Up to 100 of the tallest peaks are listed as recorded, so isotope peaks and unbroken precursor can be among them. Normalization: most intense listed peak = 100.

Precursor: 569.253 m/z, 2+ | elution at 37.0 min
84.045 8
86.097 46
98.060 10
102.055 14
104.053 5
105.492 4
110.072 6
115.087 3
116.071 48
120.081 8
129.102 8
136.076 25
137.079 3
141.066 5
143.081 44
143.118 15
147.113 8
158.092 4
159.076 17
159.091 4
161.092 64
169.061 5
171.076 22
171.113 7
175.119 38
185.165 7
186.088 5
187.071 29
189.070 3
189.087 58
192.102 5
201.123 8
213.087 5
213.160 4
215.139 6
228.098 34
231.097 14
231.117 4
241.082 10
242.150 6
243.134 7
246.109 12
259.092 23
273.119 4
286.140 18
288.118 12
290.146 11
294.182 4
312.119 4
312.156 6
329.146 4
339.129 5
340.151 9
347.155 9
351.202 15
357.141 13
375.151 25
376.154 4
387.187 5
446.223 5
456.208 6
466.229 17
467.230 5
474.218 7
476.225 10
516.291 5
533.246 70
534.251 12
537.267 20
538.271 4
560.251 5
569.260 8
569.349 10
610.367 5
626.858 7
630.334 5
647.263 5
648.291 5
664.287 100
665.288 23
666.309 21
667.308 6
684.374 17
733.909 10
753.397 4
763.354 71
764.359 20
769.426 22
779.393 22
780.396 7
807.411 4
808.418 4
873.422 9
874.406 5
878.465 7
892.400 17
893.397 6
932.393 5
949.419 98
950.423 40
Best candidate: STGEVMGWDR, 0.99
Mods: none; Chemical formula: C47H72N14O17S; Monoisotopic mass: 1136.4921 Da; Intensity explained: 60%; Backbone bonds with an ion: 8 of 9; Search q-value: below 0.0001; Protein: Carbamoyl phosphate synthase large chain (carB, A1B380); Organism: Paracoccus denitrificans; Measured neutral mass: 1136.491 Da; Residues the ladder does not order: S1-T2
Peak annotations: 664.287 [y5], 949.419 [y8], 763.354 [y6], 533.246 [y4], 161.092 [a2], 189.087 [b2], 950.423 [y8+i], 175.119 [y1], 228.098 [b3-H2O], 187.071 [int(GE)], 375.151 [b4], 665.288 [y5+i], 171.076 [b2-H2O], 764.359 [y6+i], 286.140 [int(GEV)], 159.076 [int(TG)], 892.400 [y7], 102.055 [imm(E)], 357.141 [b4-H2O], 288.118 [int(TGE)], 246.109 [b3], 534.251 [y4+i], 290.146 [y2], 476.225 [y3], 347.155 [a4], 84.045 [imm(E-H2O)], 474.218 [b5], 893.397 [y7+i], 456.208 [b5-H2O], 647.263 [y5-NH3], 446.223 [a5], 104.053 [imm(M)], 560.251 [precursor-H2O^2], 169.061 [int(GE-H2O)], 932.393 [y8-NH3], 141.066 [int(TG-H2O)], 387.187 [int(TGEV)], 158.092 [y1-NH3], 273.119 [y2-NH3], 159.091 [imm(W)], 376.154 [b4+i], 231.117 [int(VM)], 189.070 [int(MG)]

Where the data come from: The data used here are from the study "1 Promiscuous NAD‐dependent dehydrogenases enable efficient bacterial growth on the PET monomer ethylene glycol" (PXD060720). Sample: Paracoccus denitrificans SD1. Recorded for this sample: material: cells. Proteolysis was carried out with trypsin. Run on Orbitrap Exploris 480, fragmented with HCD.